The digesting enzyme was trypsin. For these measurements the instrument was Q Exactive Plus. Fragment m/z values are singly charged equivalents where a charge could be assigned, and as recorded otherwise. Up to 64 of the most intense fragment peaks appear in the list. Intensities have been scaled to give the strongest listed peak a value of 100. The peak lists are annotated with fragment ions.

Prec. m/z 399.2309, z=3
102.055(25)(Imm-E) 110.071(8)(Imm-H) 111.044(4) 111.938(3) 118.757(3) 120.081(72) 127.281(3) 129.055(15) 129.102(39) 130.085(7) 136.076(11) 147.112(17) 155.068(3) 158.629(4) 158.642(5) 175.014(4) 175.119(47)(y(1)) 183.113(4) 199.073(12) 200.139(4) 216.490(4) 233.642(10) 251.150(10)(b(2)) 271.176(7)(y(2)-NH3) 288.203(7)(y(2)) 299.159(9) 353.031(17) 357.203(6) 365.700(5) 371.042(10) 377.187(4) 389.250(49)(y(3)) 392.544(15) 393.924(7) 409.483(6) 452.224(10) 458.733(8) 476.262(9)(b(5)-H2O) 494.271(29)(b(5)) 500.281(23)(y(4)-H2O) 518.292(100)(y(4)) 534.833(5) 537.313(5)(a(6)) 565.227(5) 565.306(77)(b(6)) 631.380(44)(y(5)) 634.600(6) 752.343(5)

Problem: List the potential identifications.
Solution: IHGSVALETLR - 0.99

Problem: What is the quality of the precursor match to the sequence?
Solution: Taking 399.2313 as the calculated m/z, the error equals -1.0 ppm.